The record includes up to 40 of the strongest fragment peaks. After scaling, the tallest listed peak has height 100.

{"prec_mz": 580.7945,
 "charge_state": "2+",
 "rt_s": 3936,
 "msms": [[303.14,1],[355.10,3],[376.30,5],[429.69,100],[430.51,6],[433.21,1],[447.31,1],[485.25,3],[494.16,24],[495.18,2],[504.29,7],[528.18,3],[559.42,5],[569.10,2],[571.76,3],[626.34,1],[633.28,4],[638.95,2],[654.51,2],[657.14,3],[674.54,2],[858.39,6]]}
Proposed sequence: [Acetyl]-MEPGAEQK[TMT6plex]
How sure: 0.99
Modified residues: acetylation on the N-terminus and a TMT 6/10/11-plex tag on K8
Calculated mass: 1159.5746 Da
Share of listed intensity explained: 85%
Bonds covered: 5 of 7
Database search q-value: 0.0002
From protein: Serine-threonine kinase receptor-associated protein (PAPYR_8523, A0ABQ8UG32)
Order not shown by the fragments: P3-A5
Annotation: [(376.30, "y1"), (429.69, "y6²⁺"), (485.25, "y7-H2O²⁺"), (494.16, "y7²⁺"), (504.29, "y2"), (528.18, "b5"), (571.76, "precursor-H2O²⁺"), (633.28, "y3"), (657.14, "b6"), (858.39, "y6")]

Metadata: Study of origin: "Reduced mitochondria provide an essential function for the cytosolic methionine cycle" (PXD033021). The sample originates from Paratrimastix pyriformis. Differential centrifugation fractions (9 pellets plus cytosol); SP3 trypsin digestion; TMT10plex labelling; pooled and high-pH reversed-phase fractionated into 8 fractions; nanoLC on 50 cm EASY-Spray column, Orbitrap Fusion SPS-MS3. Recorded for this sample: material: cells; tmt channels: differential centrifugation subcellular fractions (LOPIT). Proteins were proteolysed with trypsin. Mass spectrometer: Orbitrap Fusion. Fragmentation method: CID. Low-resolution MS/MS; allow 0.5 m/z on fragment masses.